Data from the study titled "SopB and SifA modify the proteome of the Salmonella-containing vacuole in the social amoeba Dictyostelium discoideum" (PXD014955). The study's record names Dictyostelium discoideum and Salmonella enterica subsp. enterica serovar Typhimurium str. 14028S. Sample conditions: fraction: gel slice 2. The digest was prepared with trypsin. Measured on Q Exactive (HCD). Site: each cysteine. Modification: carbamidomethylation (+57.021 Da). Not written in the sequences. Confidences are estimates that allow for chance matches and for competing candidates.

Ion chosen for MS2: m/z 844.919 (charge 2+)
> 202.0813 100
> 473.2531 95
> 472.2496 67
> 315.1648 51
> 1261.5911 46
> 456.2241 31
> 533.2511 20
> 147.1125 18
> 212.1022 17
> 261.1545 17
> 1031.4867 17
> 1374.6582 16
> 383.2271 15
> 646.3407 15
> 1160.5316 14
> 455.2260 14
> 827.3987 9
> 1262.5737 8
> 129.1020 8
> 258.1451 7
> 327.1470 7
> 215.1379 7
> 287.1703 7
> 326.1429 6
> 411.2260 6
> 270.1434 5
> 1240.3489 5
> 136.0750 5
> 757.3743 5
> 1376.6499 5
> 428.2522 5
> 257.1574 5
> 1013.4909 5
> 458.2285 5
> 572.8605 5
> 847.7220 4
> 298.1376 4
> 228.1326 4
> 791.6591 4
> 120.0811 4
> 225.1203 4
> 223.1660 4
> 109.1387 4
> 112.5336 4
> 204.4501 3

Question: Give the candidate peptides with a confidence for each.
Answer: SNILTEEQQLEEQK
Confidence: secure
Not ruled out: n/a

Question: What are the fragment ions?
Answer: b2 at 202.0813, b3 at 315.1648, y10 at 1261.5911, y4 at 533.2511, y1 at 147.1125, y8 at 1031.4867, y11 at 1374.6582, y5 at 646.3407, y9 at 1160.5316, y1-H2O at 129.1020, y2-NH3 at 258.1451, internal LT at 215.1379, a3 at 287.1703, b4-NH3 at 411.2260, y6-NH3 at 757.3743, b4 at 428.2522, y2-H2O at 257.1574, y8-H2O at 1013.4909, b3-NH3 at 298.1376, internal NI at 228.1326

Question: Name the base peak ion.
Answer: The annotation at m/z 202.0813 is b2, which stands for the first 2 residues (SN), charge 1+.

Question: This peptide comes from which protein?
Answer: Clustered mitochondria protein homolog (clua, O15818, Dictyostelium discoideum), residues 159 to 172.

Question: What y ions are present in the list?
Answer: y1, y4, y5, y8, y9, y10 and y11.